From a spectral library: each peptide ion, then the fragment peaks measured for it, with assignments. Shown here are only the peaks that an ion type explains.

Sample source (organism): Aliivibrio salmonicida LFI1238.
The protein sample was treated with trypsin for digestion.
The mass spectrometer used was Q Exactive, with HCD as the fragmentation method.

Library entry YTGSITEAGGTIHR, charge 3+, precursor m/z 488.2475
101.071 <0.026> internal-AG-CO
102.055 <0.104> E immonium
110.071 <0.208> H immonium
112.087 <0.025> R-NH3 immonium
129.066 <0.034> internal-AG
136.076 <1.000> Y immonium
158.092 <0.023> y1-NH3
159.076 <0.041> internal-TG
173.128 <0.082> internal-SI-CO
175.119 <0.265> y1
187.144 <0.116> internal-IT-CO
197.128 <0.053> internal-IT-H2O
201.123 <0.032> internal-SI
203.103 <0.076> internal-TE-CO
213.087 <0.033> internal-TE-H2O
215.139 <0.076> internal-IT
228.098 <0.059> internal-TGS-H2O
231.097 <0.090> internal-TE
237.123 <0.325> a2
240.134 <0.074> internal-GSI-H2O
246.108 <0.056> internal-TGS
247.107 <0.045> b2-H2O
258.108 <0.022> internal-EAG
258.145 <0.044> internal-GSI
265.118 <0.086> b2
295.151 <0.022> y2-NH3
312.177 <0.124> y2
320.678 <0.042> y6++
356.199 <0.046> y7++
359.193 <0.040> internal-TGSI
391.162 <0.026> b4-H2O
411.714 <0.030> y8-H2O++
425.262 <0.042> y3
471.243 <0.031> y9++
583.329 <0.073> y5
640.352 <0.335> y6
711.388 <0.298> y7
822.420 <0.023> y8-H2O
840.430 <0.143> y8
941.479 <0.156> y9
Posterior probability: 0.99

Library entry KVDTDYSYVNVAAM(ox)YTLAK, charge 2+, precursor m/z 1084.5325
200.139 <0.168> y2-H2O
200.176 <0.229> a2
210.160 <0.210> b2-H2O
214.118 <0.215> internal-VN
218.150 <0.913> y2
219.079 <0.215> internal-AM(ox)
228.170 <0.238> b2
251.102 <0.260> internal-YS
311.105 <0.201> internal-M(ox)Y
314.098 <0.185> internal-DTD-H2O
325.187 <0.268> b3-H2O
326.170 <0.176> b3-NH3
331.233 <0.615> y3
332.108 <0.368> internal-DTD
343.197 <0.694> b3
426.233 <0.187> b4-H2O
432.282 <0.766> y4
467.177 <0.186> internal-TDYS
495.172 <0.223> internal-DTDY
541.263 <0.251> b5-H2O
559.272 <1.000> b5
593.275 <0.182> b10++
595.344 <0.526> y5
642.808 <0.260> b11++
678.325 <0.187> b12++
678.382 <0.340> y6-CH4SO
694.339 <0.345> a6
713.846 <0.176> b13++
722.335 <0.483> b6
742.380 <0.237> y6
749.418 <0.429> y7-CH4SO
809.367 <0.282> b7
813.415 <0.353> y7
820.455 <0.575> y8-CH4SO
884.453 <0.575> y8
919.519 <0.318> y9-CH4SO
944.436 <0.235> a8
972.431 <0.426> b8
983.527 <0.182> y9
1033.568 <0.544> y10-CH4SO
1052.532 <0.876> p-CH4SO++
1071.499 <0.557> b9
1097.566 <0.527> y10
1132.634 <0.393> y11-CH4SO
1185.539 <0.461> b10
1196.635 <0.277> y11
1284.608 <0.494> b11
1295.700 <0.275> y12-CH4SO
1355.644 <0.338> b12
1359.699 <0.259> y12
1382.735 <0.379> y13-CH4SO
1426.686 <0.335> b13
1446.732 <0.392> y13
1545.793 <0.319> y14-CH4SO
1546.799 <0.366> y14-CH4SO isotope
1609.789 <0.232> y14
Posterior probability: 0.99

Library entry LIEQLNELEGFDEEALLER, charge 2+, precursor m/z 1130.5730
175.119 <0.315> y1
199.180 <0.511> a2
214.155 <0.053> internal-QL-CO
215.139 <0.052> internal-IE-CO
225.123 <0.050> internal-IE-H2O
227.175 <0.422> b2
228.134 <0.099> internal-LN
240.098 <0.296> internal-EQ-H2O
242.150 <0.076> internal-QL
243.134 <0.146> internal-IE
244.093 <0.139> internal-NE
258.108 <0.330> internal-EQ
304.161 <0.180> y2
338.208 <0.050> b3-H2O
339.166 <0.109> internal-LNE-H2O
353.182 <0.165> internal-IEQ-H2O
356.194 <0.048> internal-QLN
356.219 <0.179> b3
357.177 <0.204> internal-LNE
371.192 <0.285> internal-IEQ
417.245 <0.261> y3
470.261 <0.075> internal-LNEL
484.277 <0.291> b4
485.237 <0.049> internal-EQLN
530.330 <0.150> y4
569.366 <0.061> a5
597.360 <0.100> b5
601.367 <0.256> y5
694.376 <0.055> b6-NH3
730.409 <0.165> y6
823.420 <0.090> b7-NH3
840.446 <0.104> b7
859.452 <0.374> y7
974.479 <0.304> y8
1121.548 <0.159> y9
1178.569 <1.000> y10
1289.601 <0.181> y11-H2O
1307.612 <0.691> y11
1420.697 <0.521> y12
1512.723 <0.255> b13-H2O
1531.731 <0.071> y13-H2O
1549.740 <0.230> y13
1646.762 <0.090> y14-NH3
1663.782 <0.473> y14
1776.866 <0.186> y15
Posterior probability: 0.99

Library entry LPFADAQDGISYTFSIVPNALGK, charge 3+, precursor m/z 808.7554
173.129 <0.056> internal-IS-CO
183.149 <0.050> a2
201.123 <0.094> internal-IS
204.134 <0.136> y2
211.144 <0.052> b2
212.103 <0.153> internal-PN
217.134 <0.065> internal-PF-CO
221.129 <0.094> internal-TF-CO
223.108 <0.166> internal-SY-CO
235.108 <0.046> internal-FS
240.134 <0.054> internal-GIS-H2O
245.129 <0.068> internal-PF
247.108 <0.072> internal-YT-H2O
249.123 <0.053> internal-TF
251.102 <0.061> internal-SY
258.145 <0.036> internal-GIS
265.118 <0.059> internal-YT
283.140 <0.352> internal-PNA
316.166 <0.064> internal-PFA
317.218 <0.117> y3
334.140 <0.264> internal-FAD
352.150 <0.064> internal-SYT
358.212 <0.035> b3
382.208 <0.051> internal-VPNA
388.255 <0.087> y4
396.224 <0.153> internal-PNAL
429.249 <0.039> b4
431.193 <0.135> internal-PFAD
502.230 <0.053> internal-PFADA
544.277 <0.076> b5
582.324 <0.068> y6-NH3
599.351 <1.000> y6
615.312 <0.046> b6
630.288 <0.077> internal-PFADAQ
698.419 <0.403> y7
743.373 <0.078> b7
811.503 <0.151> y8
858.400 <0.097> b8
898.535 <0.312> y9
915.420 <0.210> b9
1000.511 <0.046> a10
1028.505 <0.178> b10
1045.606 <0.124> y10
1097.526 <0.196> b11-H2O
1115.536 <0.072> b11
1146.654 <0.059> y11
1361.637 <0.062> b13-H2O
Posterior probability: 0.99